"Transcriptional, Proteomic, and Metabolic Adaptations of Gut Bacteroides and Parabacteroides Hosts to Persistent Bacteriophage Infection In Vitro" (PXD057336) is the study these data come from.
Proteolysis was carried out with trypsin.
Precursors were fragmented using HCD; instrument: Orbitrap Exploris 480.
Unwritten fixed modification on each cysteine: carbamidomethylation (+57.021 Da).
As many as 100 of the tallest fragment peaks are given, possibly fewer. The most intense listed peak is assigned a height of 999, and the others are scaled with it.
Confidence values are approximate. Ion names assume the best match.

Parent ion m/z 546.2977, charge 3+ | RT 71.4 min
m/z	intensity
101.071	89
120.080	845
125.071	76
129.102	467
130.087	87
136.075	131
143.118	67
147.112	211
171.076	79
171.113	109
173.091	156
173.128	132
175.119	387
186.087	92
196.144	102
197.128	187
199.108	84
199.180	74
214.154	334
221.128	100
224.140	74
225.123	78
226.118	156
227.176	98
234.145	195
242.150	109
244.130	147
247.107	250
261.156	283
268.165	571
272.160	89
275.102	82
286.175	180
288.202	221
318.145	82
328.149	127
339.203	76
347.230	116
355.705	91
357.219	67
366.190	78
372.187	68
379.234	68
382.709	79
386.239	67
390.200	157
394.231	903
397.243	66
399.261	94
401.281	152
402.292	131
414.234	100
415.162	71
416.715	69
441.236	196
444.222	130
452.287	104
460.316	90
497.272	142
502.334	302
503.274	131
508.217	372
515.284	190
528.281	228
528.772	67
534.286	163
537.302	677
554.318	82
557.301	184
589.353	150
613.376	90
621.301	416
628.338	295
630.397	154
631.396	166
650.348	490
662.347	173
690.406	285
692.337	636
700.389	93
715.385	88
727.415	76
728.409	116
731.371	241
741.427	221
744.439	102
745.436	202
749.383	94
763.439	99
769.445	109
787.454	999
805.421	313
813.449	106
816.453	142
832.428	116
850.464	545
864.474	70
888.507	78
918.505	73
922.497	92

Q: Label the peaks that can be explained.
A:
  120.080 imm F
  129.102 y1-H2O
  130.087 y1-NH3
  147.112 y1
  199.108 b4-NH3++
  226.118 b2-H2O
  234.145 y2
  244.130 b2
  272.160 GIT internal
  286.175 y5-H2O++
  328.149 PTE internal
  347.230 y3
  366.190 b7-H2O++
  386.239 a4
  394.231 y7++
  414.234 b4
  416.715 b8-H2O++
  441.236 PTEI internal
  460.316 y4
  497.272 b5-H2O
  515.284 b5
  554.318 PTEII internal
  589.353 y5
  662.347 b6
  690.406 y6
  731.371 b7-H2O
  749.383 b7
  769.445 y7-H2O
  787.454 y7
  832.428 b8-H2O
  888.507 y8

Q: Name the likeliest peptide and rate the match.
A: DKGITFSTPTEIISK [98%]

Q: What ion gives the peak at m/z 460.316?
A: What appears at m/z 460.316 is y4, namely the last 4 residues (IISK), charge 1+.

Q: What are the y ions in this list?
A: y1, y2, y3, y4, y5, y6, y7 and y8.

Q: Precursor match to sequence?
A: A theoretical m/z of 546.2979 puts the error at -0.4 ppm.